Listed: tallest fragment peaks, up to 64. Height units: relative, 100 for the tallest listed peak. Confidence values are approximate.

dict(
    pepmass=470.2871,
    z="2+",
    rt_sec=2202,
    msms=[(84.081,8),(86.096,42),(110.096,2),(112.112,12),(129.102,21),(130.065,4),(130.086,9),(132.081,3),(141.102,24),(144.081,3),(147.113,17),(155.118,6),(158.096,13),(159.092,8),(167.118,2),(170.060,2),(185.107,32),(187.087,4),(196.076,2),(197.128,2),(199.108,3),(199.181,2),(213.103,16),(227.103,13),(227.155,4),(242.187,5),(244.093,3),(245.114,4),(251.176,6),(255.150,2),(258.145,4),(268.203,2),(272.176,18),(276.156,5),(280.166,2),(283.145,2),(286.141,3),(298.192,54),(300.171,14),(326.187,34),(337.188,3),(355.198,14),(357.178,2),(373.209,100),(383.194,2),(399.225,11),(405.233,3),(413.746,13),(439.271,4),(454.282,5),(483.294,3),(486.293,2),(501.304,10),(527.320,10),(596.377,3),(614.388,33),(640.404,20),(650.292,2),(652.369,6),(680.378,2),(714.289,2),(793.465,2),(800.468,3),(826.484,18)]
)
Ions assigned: 147.113: y(1) +K | 276.156: y(2) +E | 373.209: y(3) +P | 501.304: y(4) +K | 614.388: y(5) +L | 800.468: y(6) +W | 326.187: b(2) +[+26.0157]-IW | 439.271: b(3) +L | 793.465: b(6) +KPE | 129.102: y(1)-H2O | 130.086: y(1)-NH3 | 258.145: y(2)-H2O | 355.198: y(3)-H2O | 483.294: y(4)-H2O | 596.377: y(5)-H2O | 112.112: a(1) | 298.192: a(2) | 199.108: PE-CO internal | 227.103: PE internal | 242.187: LK internal | 272.176: WL-CO internal | 300.171: WL internal | 84.081: imm K-NH3 | 86.096: imm L/I | 159.092: imm W
Putative peptide: [+26.0157]-IWLKPEK (50%) or something else (50%)
Precursor neutral mass: 938.560 Da

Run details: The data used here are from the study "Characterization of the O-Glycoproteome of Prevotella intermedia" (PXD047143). The sample was taken from Prevotella intermedia ATCC 25611 = DSM 20706. Experimental condition: strain: ATCC 25611. Protease for the digest: trypsin. The instrument in this experiment was Orbitrap Fusion Lumos.